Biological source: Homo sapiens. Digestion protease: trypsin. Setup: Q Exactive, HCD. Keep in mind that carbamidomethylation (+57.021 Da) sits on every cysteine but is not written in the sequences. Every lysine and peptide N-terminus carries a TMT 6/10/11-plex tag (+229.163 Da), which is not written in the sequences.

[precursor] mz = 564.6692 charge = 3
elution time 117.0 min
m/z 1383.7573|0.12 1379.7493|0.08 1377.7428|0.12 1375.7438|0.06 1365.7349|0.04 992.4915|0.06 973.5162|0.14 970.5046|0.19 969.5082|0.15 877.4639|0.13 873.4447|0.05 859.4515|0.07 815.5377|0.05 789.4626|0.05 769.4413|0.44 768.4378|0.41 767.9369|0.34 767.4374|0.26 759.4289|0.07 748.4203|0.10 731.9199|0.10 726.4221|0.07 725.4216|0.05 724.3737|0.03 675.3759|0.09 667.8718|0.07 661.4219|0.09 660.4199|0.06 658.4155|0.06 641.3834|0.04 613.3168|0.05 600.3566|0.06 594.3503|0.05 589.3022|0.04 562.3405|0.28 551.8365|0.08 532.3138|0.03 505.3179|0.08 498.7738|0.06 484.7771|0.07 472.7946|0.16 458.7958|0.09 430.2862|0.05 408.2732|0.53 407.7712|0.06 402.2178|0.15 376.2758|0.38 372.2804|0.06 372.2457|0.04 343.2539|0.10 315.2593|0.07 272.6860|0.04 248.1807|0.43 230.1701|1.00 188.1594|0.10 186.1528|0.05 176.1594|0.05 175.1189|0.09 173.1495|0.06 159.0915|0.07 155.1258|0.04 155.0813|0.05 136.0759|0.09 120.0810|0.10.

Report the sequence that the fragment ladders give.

Given a precursor m/z of 564.6692 and a charge of 3+, the neutral mass equals 1690.986 Da.

The y-ion series, read from the C-terminus, with a start of 19.018 (water plus a proton):
y1 376.2758: +357.2580 = K(+229.16)
y2 505.3179: +129.0421 = E
y3 562.3405: +57.0226 = G
y4 748.4203: +186.0798 = W
y5 877.4639: +129.0436 = E
y6 992.4915: +115.0276 = D
From the last y ion to the intact peptide (MH+): 699.50 = possibly K(+229.16) + L/I, after taking off the terminal +229.16 (order not shown)

b series (read from the N-terminus; start 1.007, a proton):
b1 343.2539: +342.2466 = L/I with the terminal +229.16
b3 815.5377: +472.2838 = possibly D + K(+229.16) (order not shown)

Joining the ladders at b 343.2539 and y 992.4915: 357.25 = K(+229.16)

So the match is LKDEWGEK, and its mass works out to 1690.986 Da. These steps cannot tell L from I.

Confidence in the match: secure
Ion assignments: 230.17 (tag ion), 408.27 (b3^2), 376.28 (y1), 562.34 (y3), 472.79 (b4^2), 877.46 (y5), 343.25 (b1), 748.42 (y4), 675.38 (y7^2), 505.32 (y2), 859.45 (y5-18), 315.26 (a1), 159.09 (imm. W), 992.49 (y6), 594.35 (b6^2), 815.54 (b3)